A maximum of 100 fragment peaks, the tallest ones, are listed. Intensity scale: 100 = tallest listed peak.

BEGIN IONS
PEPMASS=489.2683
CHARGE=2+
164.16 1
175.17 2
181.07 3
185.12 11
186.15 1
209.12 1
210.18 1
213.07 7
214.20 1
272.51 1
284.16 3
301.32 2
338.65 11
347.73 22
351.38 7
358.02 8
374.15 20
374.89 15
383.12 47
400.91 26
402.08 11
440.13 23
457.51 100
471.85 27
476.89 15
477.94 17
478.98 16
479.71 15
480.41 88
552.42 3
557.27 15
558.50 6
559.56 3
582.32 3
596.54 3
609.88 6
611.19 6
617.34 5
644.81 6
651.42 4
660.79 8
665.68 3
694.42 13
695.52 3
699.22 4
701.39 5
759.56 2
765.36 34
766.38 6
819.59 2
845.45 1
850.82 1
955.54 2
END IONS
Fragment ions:
181.07  y1
185.12  a2
213.07  b2
284.16  b3
338.65  y5-H2O 2+
347.73  y5 2+
374.15  y6-H2O 2+
383.12  y6 2+
440.13  y7 2+
480.41  p-H2O 2+
557.27  y4
694.42  y5
695.52  y5 13C
765.36  y6
766.38  y6 13C
Candidate: VIAHTQM(ox)R(+6) (high)
Modified residues: oxidation on M7 and a heavy SILAC label on R8
Monoisotopic mass: 976.5220 Da
Explained intensity: 47%
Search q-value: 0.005
From protein: Large ribosomal subunit protein uL3 (RPL3, P39023)
Residues the ladder does not order: T5-M7

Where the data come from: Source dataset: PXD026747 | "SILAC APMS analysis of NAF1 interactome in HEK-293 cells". Organism of origin: Homo sapiens. Recorded for this sample: strain: Flp-In T-REx 293; material: cells; time: 3 h induction. The protease here was trypsin. Instrument of acquisition: LTQ Orbitrap Elite. MS2 resolution: low (0.5 m/z tolerance).